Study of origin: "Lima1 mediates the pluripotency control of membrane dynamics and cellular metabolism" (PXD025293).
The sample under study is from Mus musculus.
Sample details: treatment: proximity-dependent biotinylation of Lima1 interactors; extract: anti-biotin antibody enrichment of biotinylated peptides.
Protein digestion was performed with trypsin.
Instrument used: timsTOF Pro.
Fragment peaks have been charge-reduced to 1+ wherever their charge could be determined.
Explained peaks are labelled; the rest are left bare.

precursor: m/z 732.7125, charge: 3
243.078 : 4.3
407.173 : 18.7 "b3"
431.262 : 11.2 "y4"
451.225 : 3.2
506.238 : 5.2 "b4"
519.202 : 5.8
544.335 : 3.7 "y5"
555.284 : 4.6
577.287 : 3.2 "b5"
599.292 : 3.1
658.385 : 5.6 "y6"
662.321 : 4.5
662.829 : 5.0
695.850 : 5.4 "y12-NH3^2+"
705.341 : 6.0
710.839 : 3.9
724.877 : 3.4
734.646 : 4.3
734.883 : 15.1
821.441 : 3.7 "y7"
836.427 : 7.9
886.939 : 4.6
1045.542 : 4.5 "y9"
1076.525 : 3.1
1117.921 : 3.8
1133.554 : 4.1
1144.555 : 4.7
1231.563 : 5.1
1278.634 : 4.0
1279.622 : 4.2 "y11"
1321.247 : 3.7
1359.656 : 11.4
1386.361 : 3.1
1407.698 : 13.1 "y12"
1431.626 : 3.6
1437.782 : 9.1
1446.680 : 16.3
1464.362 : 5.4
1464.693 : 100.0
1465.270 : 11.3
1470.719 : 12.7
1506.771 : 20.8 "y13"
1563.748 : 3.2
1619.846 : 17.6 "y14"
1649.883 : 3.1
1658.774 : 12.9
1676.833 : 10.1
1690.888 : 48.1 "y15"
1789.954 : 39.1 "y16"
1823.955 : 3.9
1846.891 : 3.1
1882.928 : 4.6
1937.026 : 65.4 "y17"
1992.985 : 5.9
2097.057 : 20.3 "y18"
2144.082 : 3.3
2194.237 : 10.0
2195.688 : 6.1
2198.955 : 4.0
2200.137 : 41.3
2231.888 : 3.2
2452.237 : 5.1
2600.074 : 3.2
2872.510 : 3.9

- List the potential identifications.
  VC[+57.0215]FVALVQSFSHYNIVGQK
Confidence: confident

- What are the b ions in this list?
  b3, b4 and b5.